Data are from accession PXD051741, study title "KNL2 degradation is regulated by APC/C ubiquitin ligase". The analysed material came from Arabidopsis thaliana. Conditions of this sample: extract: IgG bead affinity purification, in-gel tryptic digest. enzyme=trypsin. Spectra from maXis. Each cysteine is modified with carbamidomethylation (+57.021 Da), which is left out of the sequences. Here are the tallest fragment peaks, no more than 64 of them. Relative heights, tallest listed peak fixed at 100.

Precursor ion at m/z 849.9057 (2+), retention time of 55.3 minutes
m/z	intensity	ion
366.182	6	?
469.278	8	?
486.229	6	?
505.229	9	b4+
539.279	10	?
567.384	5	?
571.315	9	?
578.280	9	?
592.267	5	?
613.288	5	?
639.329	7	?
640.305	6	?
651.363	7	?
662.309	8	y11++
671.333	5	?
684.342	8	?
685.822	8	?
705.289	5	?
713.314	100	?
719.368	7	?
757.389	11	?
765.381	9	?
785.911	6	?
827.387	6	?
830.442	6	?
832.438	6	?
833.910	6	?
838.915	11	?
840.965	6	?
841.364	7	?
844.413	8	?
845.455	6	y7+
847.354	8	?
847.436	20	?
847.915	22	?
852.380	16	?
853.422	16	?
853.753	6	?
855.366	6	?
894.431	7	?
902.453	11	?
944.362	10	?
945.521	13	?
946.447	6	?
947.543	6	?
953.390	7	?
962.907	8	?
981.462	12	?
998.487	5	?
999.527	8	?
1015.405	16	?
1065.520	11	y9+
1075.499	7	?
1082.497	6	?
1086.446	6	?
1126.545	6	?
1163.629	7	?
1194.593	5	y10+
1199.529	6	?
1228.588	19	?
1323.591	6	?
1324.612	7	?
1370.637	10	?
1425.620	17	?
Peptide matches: {"DFLEEYGYHLAVDK": "90%"}
Modifications: none
Formula: C79H111N17O25
Precursor error: +1.9 ppm